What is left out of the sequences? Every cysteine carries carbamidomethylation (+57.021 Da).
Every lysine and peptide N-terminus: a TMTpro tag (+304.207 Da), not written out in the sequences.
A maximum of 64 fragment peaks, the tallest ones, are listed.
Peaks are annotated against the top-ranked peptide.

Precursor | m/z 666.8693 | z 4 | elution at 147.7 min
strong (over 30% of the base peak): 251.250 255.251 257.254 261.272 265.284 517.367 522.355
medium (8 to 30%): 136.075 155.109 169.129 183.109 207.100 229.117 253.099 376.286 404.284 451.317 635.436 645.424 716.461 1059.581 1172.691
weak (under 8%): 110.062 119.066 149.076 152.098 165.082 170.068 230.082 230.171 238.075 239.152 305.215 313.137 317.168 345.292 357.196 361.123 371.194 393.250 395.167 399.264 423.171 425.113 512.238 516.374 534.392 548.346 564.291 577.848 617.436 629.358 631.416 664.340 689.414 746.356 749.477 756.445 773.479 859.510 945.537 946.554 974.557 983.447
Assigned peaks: 451.317 (y1 +K), 522.355 (y2 +A), 635.436 (y3 +L), 749.477 (y4 +N), 404.284 (b1 +V), 517.367 (b2 +I), 645.424 (b3 +Q), 716.461 (b4 +A), 773.479 (b5 +G), 945.537 (b7 +GD), 1059.581 (b8 +N), 974.557 (y6-NH3), 756.445 (b5-NH3), 376.286 (a1), 617.436 (a3), 371.194 (int. QEI), 305.215 (cleaved tag)
Top candidate: VIQAGGDNLMQEINQNLAK [0.99]
Chemical formula: C102[13C]14H196N28[15N]4O36S; Calculated mass: 2663.4562 Da; Mass error: -3.0 ppm; Explained intensity: 26%; Source protein: Monofunctional C1-tetrahydrofolate synthase, mitochondrial (Mthfd1l, G3GU10); Protein's organism: Cricetulus griseus; Precursor neutral mass: 2663.448 Da

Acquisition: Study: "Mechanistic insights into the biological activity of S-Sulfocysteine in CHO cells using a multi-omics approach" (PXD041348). Sample origin: Cricetulus griseus. The protease here was trypsin. Instrument: timsTOF Pro.